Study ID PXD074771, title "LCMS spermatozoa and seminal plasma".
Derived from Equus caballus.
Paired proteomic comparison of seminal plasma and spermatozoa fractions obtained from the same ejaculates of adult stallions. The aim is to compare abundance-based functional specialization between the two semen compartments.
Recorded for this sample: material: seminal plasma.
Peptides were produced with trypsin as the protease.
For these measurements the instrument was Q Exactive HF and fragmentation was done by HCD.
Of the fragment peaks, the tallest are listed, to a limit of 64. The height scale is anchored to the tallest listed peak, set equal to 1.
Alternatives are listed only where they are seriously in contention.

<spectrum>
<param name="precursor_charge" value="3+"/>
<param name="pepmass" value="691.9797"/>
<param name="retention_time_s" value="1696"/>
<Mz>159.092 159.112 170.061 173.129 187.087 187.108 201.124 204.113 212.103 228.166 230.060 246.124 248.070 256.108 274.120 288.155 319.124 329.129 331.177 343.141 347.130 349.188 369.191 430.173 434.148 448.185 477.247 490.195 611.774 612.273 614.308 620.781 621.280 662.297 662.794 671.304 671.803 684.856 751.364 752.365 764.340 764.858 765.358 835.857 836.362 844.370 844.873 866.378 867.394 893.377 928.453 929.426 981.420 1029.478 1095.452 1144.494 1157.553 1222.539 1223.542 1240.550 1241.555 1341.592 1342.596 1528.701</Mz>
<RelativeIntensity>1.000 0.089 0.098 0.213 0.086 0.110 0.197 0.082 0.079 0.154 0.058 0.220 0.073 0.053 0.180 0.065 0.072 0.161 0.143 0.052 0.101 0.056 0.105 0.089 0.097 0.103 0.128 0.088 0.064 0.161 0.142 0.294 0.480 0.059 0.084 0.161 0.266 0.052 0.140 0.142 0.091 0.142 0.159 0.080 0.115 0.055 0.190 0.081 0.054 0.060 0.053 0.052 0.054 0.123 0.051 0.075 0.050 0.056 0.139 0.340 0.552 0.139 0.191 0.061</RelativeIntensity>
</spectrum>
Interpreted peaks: 159.092 imm W, 159.112 internal SV-CO, 173.129 a2, 187.108 internal SV, 201.124 b2, 212.103 internal PN, 230.060 internal C[+57.0215]S-H2O, 246.124 internal SW-CO, 248.070 internal C[+57.0215]S, 256.108 internal SW-H2O, 274.120 internal SW, 288.155 internal SVT, 331.177 y2-H2O, 349.188 y2, 369.191 b3-H2O, 434.148 internal SWC[+57.0215], 448.185 internal C[+57.0215]SVT, 477.247 y4, 490.195 internal PNYD, 611.774 y10-H2O(2+), 612.273 y10-NH3(2+), 614.308 y5, 620.781 y10(2+), 662.297 y11-H2O(2+), 662.794 y11-NH3(2+), 671.304 y11(2+), 751.364 y6, 835.857 y14-NH3(2+), 836.362 y14-NH3(2+) M+1, 844.370 y14(2+), 1222.539 y10-H2O, 1240.550 y10, 1341.592 y11, 1342.596 y11 M+1
Assignment: ISWC[+57.0215]SVTPNYDHHGAW[+15.9949]K
Assignment confidence: 0.75
Competing matches: anything else - 0.25
Observed mass: 2072.917 Da